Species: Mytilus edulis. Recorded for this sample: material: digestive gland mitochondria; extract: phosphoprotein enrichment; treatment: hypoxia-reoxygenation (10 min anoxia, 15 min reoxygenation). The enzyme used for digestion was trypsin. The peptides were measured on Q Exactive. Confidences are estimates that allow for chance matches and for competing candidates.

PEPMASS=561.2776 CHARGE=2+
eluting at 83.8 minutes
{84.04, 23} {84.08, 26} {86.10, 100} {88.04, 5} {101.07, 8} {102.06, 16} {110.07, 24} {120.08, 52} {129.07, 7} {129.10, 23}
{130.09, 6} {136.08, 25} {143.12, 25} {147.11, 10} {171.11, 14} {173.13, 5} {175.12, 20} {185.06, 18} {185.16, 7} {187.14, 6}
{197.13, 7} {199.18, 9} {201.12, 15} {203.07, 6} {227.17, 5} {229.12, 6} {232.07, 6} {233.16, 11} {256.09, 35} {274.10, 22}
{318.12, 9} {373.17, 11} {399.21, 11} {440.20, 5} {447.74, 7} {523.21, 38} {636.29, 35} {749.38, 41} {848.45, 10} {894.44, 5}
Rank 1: DSAVLLGMC[Carbamidomethyl]R - firm
Modified residues: carbamidomethylation on C9
Calculated mass: 1120.5369 Da
Precursor mass error: +3.3 ppm
Intensity explained: 56%
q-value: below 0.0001
Species: Mytilus edulis
Stretches of unproven order: D1-S2, G7-C9
Interpreted peaks: L/I immonium = 86.10, a1 = 88.04, int. AV-28 = 143.12, int. AV = 171.11, y1 = 175.12, b2-18 = 185.06, int. LL-28 = 199.18, b2 = 203.07, int. LL = 227.17, b3-18 = 256.09, b3 = 274.10, y2-17 = 318.12, b4 = 373.17, y4 = 523.21, y5 = 636.29, y6 = 749.38, y7 = 848.45